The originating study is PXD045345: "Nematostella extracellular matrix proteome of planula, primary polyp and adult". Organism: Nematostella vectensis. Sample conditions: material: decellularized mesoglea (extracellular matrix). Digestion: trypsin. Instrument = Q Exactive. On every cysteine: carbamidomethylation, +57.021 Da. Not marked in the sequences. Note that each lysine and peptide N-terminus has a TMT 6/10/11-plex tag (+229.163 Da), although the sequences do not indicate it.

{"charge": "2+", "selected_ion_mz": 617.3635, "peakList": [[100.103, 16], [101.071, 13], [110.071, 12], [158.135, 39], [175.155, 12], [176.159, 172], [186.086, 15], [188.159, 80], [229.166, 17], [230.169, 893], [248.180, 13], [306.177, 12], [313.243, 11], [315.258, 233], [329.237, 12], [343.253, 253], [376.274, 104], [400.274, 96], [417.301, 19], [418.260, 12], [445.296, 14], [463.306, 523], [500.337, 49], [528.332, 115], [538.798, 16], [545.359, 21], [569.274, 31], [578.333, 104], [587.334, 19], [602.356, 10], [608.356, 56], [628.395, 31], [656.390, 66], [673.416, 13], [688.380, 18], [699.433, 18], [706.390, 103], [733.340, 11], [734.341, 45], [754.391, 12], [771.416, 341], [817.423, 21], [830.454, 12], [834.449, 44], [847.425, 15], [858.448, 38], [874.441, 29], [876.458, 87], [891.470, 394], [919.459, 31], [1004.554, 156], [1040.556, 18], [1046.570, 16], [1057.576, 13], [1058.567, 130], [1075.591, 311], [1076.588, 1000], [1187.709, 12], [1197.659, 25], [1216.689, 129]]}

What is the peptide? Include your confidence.
IGQQDSK, firm, 99%

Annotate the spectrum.
imm. Q: 101.071
int(GQ): 186.086
intact tag: 230.169
a1: 315.258
b1: 343.253
y1: 376.274
b2: 400.274
y2-H2O: 445.296
y2: 463.306
a3: 500.337
b3: 528.332
y3: 578.333
precursor-H2O^2+: 608.356
a4: 628.395
b4: 656.390
y4-H2O: 688.380
y4: 706.390
b5-NH3: 754.391
b5: 771.416
y5-NH3: 817.423
a6: 830.454
y5: 834.449
b6: 858.448
y6-NH3: 874.441
y6: 891.470